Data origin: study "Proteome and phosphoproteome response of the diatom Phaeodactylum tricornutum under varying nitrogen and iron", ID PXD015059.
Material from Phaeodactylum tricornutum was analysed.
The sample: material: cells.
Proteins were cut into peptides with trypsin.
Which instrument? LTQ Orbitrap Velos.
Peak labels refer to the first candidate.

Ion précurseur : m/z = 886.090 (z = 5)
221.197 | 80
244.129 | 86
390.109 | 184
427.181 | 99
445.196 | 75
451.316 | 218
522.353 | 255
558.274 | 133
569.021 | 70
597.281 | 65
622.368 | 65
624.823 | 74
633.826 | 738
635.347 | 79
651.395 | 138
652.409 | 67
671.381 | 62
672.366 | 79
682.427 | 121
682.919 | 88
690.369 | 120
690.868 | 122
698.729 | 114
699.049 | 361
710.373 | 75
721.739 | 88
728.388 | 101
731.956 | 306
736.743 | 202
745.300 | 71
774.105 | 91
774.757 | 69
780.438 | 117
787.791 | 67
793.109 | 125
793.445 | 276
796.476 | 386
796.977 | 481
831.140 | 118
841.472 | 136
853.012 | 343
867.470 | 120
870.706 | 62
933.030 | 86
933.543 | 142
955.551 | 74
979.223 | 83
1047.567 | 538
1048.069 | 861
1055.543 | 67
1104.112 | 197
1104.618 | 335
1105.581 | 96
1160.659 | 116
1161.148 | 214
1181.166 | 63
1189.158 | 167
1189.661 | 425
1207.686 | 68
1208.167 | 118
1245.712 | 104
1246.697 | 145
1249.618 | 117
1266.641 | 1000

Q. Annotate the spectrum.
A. y1 +K[+304.2054] 451.32 | y2 +A 522.35 | y3 +E 651.40 | y4 +E 780.44 | y5 +S 867.47 | y7 +ST 1055.54 | y9 +PN 1266.64 | y9²⁺ 633.83 | y10²⁺ +I 690.37 | b7²⁺ 682.43 | b8²⁺ +V 731.96 | b9²⁺ +E 796.48 | b10²⁺ +I 853.01 | b11²⁺ +C[+57.0215] 933.03 | b13²⁺ +ND 1047.57 | b14²⁺ +I 1104.11 | b15²⁺ +L 1160.66 | b16²⁺ +G 1189.16 | b17²⁺ +I 1245.71 | y9-NH3 1249.62 | y9-H2O²⁺ 624.82 | internal C[+57.0215]ND 390.11 | y10²⁺ 13C 690.87 | b9²⁺ 13C 796.98 | b13²⁺ 13C 1048.07 | b14²⁺ 13C 1104.62 | b16²⁺ 13C 1189.66

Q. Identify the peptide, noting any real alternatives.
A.
#1 [+304.2054]-AK[+304.2054]IEAELVEIC[+57.0215]NDILGIIEDSLIPNSTSEEAK[+304.2054] - very strong, 99%